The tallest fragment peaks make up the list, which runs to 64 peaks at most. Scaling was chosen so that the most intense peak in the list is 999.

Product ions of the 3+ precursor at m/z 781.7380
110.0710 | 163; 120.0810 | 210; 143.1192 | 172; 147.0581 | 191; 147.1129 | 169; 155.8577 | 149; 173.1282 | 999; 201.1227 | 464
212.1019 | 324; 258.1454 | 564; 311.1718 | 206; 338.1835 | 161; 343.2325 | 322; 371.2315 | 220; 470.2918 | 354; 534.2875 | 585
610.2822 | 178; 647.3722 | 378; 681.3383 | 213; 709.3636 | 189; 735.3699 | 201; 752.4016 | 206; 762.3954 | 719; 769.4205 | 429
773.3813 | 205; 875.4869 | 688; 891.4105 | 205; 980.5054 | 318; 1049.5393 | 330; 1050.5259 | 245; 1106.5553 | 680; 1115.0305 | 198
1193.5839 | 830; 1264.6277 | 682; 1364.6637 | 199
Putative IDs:
  TVGIVGNQPNVASGC[Propionamide]LDINSSVK (90%)
Modified residues: propionamide on C15
Theoretical neutral mass: 2342.1900 Da
Error: +0.9 ppm
Bonds covered: 15 of 22
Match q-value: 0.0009
Source protein: Propionyl-CoA carboxylase beta chain, mitochondrial (Pccb, P07633)
Precursor neutral mass: 2342.192 Da
Order taken from the database: T1-V2, G6-Q8, P9-N10, N19-V22
Interpreted peaks:
mz,ion
147.11,y1
173.13,a2
201.12,b2
212.10,int PN
258.15,b3
311.17,int PNV
343.23,a4
371.23,b4
470.29,b5
534.29,y5
647.37,y6
752.40,b8-NH3
762.40,y7
769.42,b8
875.49,y8
980.51,b10
1049.54,y9
1106.56,y10
1193.58,y11
1264.63,y12

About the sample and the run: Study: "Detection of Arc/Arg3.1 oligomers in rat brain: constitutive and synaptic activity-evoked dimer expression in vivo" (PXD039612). The specimen is from Rattus norvegicus. Proteolysis: trypsin. For these measurements the instrument was Orbitrap Exploris 480 and fragmentation was done by HCD.